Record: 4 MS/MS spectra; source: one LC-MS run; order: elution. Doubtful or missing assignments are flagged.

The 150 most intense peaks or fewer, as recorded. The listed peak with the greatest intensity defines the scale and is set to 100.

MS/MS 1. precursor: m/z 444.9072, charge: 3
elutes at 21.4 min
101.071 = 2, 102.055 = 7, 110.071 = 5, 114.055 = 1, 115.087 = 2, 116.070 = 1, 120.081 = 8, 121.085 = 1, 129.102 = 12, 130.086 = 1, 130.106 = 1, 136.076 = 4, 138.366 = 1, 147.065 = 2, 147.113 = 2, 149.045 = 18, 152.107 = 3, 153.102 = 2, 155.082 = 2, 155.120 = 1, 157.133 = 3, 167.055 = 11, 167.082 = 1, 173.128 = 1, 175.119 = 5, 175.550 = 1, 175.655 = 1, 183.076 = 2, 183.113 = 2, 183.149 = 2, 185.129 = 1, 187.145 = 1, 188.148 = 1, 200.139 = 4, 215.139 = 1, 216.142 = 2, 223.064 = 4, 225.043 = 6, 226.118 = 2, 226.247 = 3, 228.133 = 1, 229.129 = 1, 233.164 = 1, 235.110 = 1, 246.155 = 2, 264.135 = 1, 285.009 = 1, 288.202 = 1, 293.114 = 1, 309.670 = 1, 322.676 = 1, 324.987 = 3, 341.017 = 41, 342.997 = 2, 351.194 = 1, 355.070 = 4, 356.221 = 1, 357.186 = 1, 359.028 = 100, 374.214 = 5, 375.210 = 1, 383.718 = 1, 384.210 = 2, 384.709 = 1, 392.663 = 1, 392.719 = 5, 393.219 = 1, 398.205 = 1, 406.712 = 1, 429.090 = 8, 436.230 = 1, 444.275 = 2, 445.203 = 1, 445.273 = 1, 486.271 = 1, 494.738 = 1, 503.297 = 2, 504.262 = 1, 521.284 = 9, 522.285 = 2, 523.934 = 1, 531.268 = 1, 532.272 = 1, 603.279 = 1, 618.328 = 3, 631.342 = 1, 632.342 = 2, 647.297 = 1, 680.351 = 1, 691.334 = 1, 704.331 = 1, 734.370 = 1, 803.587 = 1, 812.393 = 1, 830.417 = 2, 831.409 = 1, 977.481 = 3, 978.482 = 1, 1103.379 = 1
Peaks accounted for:
ion	m/z
y_1	175.119
y_2	246.155
y_3	374.214
y_4	521.284
y_5	618.328
y_5^2	309.670
y_6^2	351.194
y_7	830.417
y_8	977.481
b_4	503.297
b_5	632.342
b_7^2	406.712
y_2-NH3	229.129
y_3-NH3	357.186
y_4-NH3	504.262
y_7-H2O	812.393
b_2-NH3	226.118
b_4-NH3	486.271
b_7-NH3^2	398.205
imm. Q	101.071
imm. E	102.055
imm. F	120.081
imm. F 13C	121.085
y_4 13C	522.285
y_8 13C	978.482
First choice: KNIFET(-18.01)PFQAR (0.40)

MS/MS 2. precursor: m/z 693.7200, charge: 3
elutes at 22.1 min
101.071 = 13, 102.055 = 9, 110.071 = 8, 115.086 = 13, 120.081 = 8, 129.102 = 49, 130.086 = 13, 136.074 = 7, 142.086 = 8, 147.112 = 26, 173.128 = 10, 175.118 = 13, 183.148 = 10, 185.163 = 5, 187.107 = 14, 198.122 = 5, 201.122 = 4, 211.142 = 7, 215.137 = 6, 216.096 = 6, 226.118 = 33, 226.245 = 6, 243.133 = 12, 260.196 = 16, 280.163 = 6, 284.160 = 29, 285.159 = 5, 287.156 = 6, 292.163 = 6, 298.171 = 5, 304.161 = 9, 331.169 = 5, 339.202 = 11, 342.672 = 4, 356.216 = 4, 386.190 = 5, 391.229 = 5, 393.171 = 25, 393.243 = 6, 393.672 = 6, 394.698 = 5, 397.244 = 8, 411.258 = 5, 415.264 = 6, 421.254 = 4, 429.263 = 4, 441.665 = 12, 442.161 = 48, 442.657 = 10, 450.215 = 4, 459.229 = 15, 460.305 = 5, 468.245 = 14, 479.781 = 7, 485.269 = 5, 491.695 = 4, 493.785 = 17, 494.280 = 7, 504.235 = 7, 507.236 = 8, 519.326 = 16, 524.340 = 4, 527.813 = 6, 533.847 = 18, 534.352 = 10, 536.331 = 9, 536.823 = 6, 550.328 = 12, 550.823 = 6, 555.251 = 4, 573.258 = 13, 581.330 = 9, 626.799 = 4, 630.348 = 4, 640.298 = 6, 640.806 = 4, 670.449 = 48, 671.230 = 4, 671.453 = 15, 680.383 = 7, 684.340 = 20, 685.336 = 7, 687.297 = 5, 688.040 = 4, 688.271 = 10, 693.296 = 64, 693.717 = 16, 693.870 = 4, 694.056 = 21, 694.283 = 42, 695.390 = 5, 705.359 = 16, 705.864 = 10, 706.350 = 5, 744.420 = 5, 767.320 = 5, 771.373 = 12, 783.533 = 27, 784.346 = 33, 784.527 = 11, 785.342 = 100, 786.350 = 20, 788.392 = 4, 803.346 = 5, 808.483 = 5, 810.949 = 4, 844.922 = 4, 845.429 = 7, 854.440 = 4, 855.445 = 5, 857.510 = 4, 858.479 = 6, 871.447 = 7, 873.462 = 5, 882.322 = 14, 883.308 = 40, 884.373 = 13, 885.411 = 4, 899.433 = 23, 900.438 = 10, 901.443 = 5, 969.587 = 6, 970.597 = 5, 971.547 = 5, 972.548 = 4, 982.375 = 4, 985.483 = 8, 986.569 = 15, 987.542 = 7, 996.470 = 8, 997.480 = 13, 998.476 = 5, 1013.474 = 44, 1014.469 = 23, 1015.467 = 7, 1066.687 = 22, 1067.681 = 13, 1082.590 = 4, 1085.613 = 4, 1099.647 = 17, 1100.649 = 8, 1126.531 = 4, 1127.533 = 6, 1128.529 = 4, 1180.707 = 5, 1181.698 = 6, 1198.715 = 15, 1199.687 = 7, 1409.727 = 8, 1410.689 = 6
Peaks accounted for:
ion	m/z
y_1	147.112
y_2	260.196
y_6	670.449
y_7	783.533
y_9	1066.687
y_9^2	533.847
b_3	331.169
b_4	459.229
b_6	684.340
b_6^2	342.672
b_7	771.373
b_7^2	386.190
b_8	899.433
b_8^2	450.215
b_9	1013.474
b_9^2	507.236
b_12^2	705.359
y_1-H2O	129.102
y_1-NH3	130.086
b_11-NH3^2	640.298
b_15-NH3^2	845.429
a_9	985.483
p-NH3^3	688.040
internal PK(+58.01)L	397.244
internal LPLS	411.258
internal PLSIL	524.340
internal PQSQN	555.251
imm. Q	101.071
y_9^2 13C	534.352
y_6 13C	671.453
b_12^2 13C	705.864
b_8 13C	900.438
b_8 13C2	901.443
b_9 13C	1014.469
b_9 13C2	1015.467
y_9 13C	1067.681
First choice: SSRQPQSQNPK(+58.01)LPLSILK (0.75)

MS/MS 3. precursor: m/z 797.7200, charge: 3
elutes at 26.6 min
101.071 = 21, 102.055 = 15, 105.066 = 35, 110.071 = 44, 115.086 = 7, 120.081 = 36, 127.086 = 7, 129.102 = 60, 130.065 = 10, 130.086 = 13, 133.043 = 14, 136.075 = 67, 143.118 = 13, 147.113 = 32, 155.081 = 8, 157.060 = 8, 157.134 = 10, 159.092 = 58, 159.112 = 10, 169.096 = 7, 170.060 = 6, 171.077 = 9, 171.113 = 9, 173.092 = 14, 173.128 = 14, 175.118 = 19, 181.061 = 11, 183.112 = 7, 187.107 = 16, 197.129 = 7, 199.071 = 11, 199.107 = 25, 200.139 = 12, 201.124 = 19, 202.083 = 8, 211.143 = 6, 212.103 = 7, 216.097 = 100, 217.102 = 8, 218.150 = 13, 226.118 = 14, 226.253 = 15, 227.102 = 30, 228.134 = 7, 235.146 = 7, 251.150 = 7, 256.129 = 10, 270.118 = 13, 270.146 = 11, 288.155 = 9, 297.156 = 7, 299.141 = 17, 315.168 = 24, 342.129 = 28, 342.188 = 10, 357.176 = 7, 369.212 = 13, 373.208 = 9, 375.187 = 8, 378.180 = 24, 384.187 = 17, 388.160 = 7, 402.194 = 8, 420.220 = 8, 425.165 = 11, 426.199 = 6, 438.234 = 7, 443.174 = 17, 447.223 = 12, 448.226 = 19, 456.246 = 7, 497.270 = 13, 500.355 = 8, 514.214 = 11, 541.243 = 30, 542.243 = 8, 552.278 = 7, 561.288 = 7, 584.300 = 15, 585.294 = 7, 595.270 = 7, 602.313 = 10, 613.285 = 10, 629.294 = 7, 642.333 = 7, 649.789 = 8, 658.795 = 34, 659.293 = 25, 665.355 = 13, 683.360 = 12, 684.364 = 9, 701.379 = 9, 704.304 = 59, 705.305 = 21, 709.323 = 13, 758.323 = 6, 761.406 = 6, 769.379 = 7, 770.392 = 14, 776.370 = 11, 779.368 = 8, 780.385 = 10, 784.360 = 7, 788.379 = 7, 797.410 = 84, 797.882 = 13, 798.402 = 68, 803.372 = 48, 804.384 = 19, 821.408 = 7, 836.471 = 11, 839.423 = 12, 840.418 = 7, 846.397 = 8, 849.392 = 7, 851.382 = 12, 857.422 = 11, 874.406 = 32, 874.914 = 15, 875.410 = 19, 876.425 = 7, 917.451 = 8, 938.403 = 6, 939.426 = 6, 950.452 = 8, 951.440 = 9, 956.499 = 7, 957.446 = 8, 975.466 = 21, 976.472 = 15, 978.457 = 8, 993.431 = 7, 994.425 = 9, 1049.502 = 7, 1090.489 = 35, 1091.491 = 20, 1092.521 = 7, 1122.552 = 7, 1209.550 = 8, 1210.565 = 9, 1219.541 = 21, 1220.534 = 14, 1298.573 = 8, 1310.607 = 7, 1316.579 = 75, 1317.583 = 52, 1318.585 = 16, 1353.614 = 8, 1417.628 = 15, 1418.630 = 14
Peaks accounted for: no ion series assigned
First choice: none found

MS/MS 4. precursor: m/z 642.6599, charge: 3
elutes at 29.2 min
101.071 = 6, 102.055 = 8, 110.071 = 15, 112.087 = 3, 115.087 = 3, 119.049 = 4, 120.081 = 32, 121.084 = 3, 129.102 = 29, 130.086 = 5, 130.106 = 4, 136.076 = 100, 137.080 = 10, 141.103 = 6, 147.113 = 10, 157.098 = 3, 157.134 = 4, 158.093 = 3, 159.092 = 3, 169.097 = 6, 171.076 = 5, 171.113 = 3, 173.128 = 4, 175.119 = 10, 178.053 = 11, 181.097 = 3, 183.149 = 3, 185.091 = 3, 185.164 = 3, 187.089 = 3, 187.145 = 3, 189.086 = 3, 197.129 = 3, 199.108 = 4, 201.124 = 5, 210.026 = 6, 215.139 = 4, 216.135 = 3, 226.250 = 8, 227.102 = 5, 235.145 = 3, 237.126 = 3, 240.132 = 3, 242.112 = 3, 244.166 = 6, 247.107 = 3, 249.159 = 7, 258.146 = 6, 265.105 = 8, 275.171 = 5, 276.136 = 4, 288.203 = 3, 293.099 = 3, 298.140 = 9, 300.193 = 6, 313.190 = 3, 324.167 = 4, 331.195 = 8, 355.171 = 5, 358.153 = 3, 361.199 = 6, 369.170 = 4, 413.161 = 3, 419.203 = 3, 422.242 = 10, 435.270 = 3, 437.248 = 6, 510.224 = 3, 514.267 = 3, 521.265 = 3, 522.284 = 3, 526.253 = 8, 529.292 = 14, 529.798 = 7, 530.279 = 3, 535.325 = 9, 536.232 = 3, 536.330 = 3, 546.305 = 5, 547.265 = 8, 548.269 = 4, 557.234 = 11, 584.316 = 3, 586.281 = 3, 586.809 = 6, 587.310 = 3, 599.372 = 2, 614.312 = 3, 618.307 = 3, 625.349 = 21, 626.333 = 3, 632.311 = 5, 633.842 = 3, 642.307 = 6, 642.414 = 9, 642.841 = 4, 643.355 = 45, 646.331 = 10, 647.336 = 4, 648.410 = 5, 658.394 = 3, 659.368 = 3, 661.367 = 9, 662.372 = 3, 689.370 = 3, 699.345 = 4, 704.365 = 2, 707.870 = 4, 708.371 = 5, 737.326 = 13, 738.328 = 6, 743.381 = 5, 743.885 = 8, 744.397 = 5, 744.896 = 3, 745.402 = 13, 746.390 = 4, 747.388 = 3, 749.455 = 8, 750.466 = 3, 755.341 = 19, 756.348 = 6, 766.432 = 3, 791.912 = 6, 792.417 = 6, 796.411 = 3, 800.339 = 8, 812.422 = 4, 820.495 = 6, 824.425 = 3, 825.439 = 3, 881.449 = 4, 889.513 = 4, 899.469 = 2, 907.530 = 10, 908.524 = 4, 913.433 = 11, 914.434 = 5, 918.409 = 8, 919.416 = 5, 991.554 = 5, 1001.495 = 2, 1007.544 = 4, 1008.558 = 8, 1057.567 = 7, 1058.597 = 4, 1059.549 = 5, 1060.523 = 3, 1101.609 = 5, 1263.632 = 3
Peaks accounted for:
ion	m/z
y_1	147.113
y_2	275.171
y_3	422.242
y_4	535.325
y_5	648.410
y_6	749.455
y_7	820.495
y_8	907.530
y_9	1008.558
b_5	557.234
b_7	755.341
b_8	918.409
b_9^2	510.224
y_1-H2O	129.102
y_1-NH3	130.086
y_2-NH3	258.146
y_8-H2O	889.513
y_9-NH3	991.554
b_7-H2O	737.326
b_7-H2O^2	369.170
imm. Q	101.071
imm. F	120.081
imm. Y	136.076
imm. F 13C	121.084
y_1-H2O 13C	130.106
imm. Y 13C	137.080
y_4 13C	536.330
b_7-H2O 13C	738.328
y_6 13C	750.466
b_7 13C	756.348
b_8 13C	919.416
First choice: C(+39.99)GKLDPTYTSATLLFQK (0.70)

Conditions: Digestion was done with trypsin. MS/MS acquired on Orbitrap Exploris 480.